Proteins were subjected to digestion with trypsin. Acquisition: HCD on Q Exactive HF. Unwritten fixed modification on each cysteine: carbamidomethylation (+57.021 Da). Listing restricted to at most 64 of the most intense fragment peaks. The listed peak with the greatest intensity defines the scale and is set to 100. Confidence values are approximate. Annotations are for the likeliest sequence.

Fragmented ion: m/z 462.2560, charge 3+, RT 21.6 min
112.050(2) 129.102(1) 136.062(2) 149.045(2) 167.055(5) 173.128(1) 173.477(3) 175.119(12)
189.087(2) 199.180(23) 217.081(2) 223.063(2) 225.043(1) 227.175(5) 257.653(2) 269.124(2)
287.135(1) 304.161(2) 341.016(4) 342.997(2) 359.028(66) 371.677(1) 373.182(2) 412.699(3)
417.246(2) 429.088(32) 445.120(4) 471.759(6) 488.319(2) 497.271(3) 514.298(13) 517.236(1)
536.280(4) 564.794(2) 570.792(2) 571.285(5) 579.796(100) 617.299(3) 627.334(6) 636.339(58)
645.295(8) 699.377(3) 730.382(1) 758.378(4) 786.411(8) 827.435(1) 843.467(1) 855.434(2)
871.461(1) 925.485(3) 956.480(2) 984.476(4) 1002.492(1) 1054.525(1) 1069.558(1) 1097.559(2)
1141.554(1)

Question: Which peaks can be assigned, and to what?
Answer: {"175.119": "y1", "189.087": "SE-CO internal", "199.180": "a2", "217.081": "SE internal", "227.175": "b2", "257.653": "y4²⁺", "287.135": "y2-NH3", "304.161": "y2", "373.182": "SER internal", "417.246": "y3", "471.759": "y8²⁺", "497.271": "y4-NH3", "514.298": "y4", "536.280": "y9²⁺", "570.792": "y10-H2O²⁺", "571.285": "y10-NH3²⁺", "579.796": "y10²⁺", "627.334": "y11-H2O²⁺", "636.339": "y11²⁺", "699.377": "y6", "786.411": "y7", "843.467": "a8", "871.461": "b8", "925.485": "y8-NH3", "1054.525": "y9-NH3", "1141.554": "y10-NH3"}

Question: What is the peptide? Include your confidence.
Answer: ILSERSGQPLER - high